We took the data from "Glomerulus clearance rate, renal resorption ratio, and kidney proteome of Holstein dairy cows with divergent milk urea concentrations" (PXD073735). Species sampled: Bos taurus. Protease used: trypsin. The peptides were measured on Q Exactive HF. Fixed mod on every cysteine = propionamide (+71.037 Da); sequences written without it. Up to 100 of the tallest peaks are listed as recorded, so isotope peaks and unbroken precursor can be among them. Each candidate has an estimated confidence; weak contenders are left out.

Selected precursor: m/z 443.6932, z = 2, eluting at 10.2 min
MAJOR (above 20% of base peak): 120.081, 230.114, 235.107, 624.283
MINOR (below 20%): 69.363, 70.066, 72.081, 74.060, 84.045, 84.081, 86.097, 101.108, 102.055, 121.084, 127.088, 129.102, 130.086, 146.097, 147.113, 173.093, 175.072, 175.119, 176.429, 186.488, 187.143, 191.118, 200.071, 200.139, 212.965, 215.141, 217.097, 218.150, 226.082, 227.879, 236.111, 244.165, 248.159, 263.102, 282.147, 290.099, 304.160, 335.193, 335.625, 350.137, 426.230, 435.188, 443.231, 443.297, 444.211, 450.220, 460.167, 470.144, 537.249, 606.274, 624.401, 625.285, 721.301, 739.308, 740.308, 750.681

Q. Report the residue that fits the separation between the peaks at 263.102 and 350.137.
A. The match is serine (S): gap 87.035, residue mass 87.032.

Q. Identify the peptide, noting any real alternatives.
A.
1. FDSSN[Deamidated]STK, probability 99%

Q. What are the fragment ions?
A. 120.081 = imm F, 624.283 = y6, 235.107 = a2, 263.102 = b2, 217.097 = y4-NH3^2, 739.308 = y7, 335.193 = y3, 129.102 = y1-H2O, 147.113 = y1, 84.081 = imm K-NH3, 625.285 = y6+i, 537.249 = y5, 721.301 = y7-H2O, 121.084 = imm F+i, 248.159 = y2, 740.308 = y7+i, 450.220 = y4, 130.086 = y1-NH3, 606.274 = y6-H2O, 74.060 = imm T, 290.099 = int. DSS, 236.111 = a2+i, 350.137 = b3, 175.072 = int. SS, 101.108 = imm K

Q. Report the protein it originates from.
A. Glycogen phosphorylase, liver form (PYGL, Q0VCM4), residues 317 to 324.

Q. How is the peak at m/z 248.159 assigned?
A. The annotation at m/z 248.159 is y2, which stands for the last 2 residues (TK), charge 1+.

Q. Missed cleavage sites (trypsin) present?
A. Missed sites: 0.